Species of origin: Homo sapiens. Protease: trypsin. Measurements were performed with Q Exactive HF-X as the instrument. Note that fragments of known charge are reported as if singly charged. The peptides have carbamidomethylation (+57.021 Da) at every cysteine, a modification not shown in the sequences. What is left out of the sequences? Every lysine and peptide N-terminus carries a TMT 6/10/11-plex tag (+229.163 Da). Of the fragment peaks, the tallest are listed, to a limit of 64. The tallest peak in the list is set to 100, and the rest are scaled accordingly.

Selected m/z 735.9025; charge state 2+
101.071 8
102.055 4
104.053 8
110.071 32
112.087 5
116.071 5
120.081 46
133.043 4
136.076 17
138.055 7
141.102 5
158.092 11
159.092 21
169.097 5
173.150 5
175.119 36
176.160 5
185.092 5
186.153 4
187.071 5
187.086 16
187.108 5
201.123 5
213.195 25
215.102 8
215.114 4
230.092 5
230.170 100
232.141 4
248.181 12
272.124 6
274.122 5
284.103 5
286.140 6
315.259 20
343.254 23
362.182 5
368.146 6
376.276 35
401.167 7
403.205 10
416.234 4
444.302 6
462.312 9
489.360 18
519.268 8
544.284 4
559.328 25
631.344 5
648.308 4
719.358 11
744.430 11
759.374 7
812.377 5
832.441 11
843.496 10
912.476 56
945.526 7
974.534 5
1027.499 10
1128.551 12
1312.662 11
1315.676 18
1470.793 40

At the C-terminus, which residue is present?
R = arginine.

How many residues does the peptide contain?
A total of 10 residues.

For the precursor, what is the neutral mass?
From (m/z − 1.00728) × 2 we get 1469.790 Da.

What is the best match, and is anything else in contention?
ITN[Deamidated]CILFFGR, high

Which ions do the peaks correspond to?
112.09 is imm. R-NH3, 120.08 is imm. F, 133.04 is imm. C(cam), 158.09 is y1-NH3, 175.12 is y1, 215.11 is y2-NH3, 230.17 is cleaved tag, 232.14 is y2, 315.26 is a1, 343.25 is b1, 362.18 is y3-NH3, 444.30 is b2, 559.33 is b3, 719.36 is b4, 832.44 is b5, 912.48 is y7, 945.53 is b6, 1027.50 is y8, 1128.55 is y9, 1470.79 is prec

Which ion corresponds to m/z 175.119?
m/z 175.119: y1, the last residue (R), charge 1+.